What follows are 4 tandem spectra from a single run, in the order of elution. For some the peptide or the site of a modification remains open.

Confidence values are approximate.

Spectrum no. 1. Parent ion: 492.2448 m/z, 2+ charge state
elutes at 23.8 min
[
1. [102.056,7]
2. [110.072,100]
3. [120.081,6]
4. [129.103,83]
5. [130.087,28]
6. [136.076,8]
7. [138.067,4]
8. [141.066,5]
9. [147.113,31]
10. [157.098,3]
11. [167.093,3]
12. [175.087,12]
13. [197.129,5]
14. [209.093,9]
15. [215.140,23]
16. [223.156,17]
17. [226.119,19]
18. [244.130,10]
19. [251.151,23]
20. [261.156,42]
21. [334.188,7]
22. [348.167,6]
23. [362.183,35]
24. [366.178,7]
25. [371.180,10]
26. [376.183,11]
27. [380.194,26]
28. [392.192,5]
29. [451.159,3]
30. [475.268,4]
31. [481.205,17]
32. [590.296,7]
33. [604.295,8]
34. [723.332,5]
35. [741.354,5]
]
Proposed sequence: ELHLDN[Deamidated]NK
Confidence: high, 99%
Peak identities: 102.06 is a1+, 110.07 is imm(H), 129.10 is y1-H2O+, 130.09 is y1-NH3+, 147.11 is y1+, 215.14 is a2+, 223.16 is int LH-CO, 244.13 is y2-NH3+, 251.15 is int LH, 261.16 is y2+, 362.18 is b3-H2O+, 366.18 is int HLD, 371.18 is y6++, 376.18 is y3+, 380.19 is b3+, 475.27 is b4-H2O+, 481.21 is int HLDN[Deamidated], 590.30 is b5-H2O+, 604.30 is y5+, 723.33 is b6+, 741.35 is y6+

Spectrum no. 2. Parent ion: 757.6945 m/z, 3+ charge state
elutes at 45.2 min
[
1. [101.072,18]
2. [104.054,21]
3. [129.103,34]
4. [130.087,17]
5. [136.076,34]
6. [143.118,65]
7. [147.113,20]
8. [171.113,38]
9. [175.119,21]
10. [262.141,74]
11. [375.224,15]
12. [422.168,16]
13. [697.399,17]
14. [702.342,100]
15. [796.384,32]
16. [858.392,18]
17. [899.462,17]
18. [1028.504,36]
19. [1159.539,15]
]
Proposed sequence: AVSDRELQEMSTQGSNYIN[Deamidated]K
Confidence: fairly high, 90%
Peak identities: 101.07 is imm(Q), 104.05 is imm(M), 129.10 is y1-H2O+, 130.09 is y1-NH3+, 136.08 is imm(Y), 143.12 is a2+, 147.11 is y1+, 171.11 is b2+, 262.14 is y2+, 375.22 is y3+, 422.17 is int GSNY, 796.38 is y7+, 858.39 is b16-H2O++, 899.46 is b8+, 1028.50 is b9+, 1159.54 is b10+

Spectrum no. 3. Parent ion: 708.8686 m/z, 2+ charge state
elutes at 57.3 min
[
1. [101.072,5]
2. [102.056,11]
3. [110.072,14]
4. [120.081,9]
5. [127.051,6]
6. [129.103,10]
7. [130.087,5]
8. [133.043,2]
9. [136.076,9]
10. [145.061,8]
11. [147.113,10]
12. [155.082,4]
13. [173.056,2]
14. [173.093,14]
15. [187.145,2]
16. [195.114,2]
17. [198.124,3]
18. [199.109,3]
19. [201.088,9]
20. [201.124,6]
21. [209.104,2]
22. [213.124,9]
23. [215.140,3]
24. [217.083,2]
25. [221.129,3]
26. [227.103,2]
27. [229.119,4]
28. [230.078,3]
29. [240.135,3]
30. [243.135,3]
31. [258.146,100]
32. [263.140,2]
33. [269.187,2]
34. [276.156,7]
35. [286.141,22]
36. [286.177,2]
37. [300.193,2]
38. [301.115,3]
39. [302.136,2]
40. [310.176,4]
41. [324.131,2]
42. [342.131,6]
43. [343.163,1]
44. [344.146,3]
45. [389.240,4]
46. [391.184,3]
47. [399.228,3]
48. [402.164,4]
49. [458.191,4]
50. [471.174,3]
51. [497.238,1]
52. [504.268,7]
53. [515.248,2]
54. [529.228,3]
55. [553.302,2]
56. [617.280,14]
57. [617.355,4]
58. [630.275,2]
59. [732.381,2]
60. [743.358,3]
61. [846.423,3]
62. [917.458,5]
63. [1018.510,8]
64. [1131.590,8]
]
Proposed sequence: [Carbamidomethyl]-DILTANDIDIEK
Confidence: fairly high, 85%
Peak identities: 102.06 is imm(E), 129.10 is y1-H2O+, 130.09 is y1-NH3+, 145.06 is a1+, 147.11 is y1+, 155.08 is int TA-H2O, 173.06 is b1+, 173.09 is int TA, 187.15 is int LT-CO, 201.12 is int DI-CO, 215.14 is int LT, 229.12 is int DI, 230.08 is int ND, 243.14 is int IE, 258.15 is a2+, 276.16 is y2+, 286.14 is b2+, 286.18 is int LTA, 301.12 is int AND, 343.16 is int NDI, 344.15 is int DID, 389.24 is y3+, 399.23 is b3+, 402.16 is int TAND, 458.19 is int NDID, 504.27 is y4+, 553.30 is b5-H2O+, 617.36 is y5+, 732.38 is y6+, 846.42 is y7+, 917.46 is y8+, 1018.51 is y9+, 1131.59 is y10+

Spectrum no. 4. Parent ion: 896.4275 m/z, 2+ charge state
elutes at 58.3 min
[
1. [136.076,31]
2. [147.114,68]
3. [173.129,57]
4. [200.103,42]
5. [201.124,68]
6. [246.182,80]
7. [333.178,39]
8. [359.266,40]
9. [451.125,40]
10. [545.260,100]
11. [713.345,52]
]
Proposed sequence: SIAQYWLGC[Carbamidomethyl]PAPDE[Carbamidomethyl]K
Confidence: low, 40%
Peak identities: 136.08 is imm(Y), 147.11 is y1+, 173.13 is a2+, 200.10 is int AQ, 201.12 is b2+, 333.18 is y2+, 545.26 is y4+, 713.35 is y6+

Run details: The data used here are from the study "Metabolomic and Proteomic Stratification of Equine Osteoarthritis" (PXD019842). The sample material stems from Equus caballus. Experimental condition: material: synovial fluid; extract: ProteoMiner depleted. enzyme=trypsin. The peptides were measured on Q Exactive.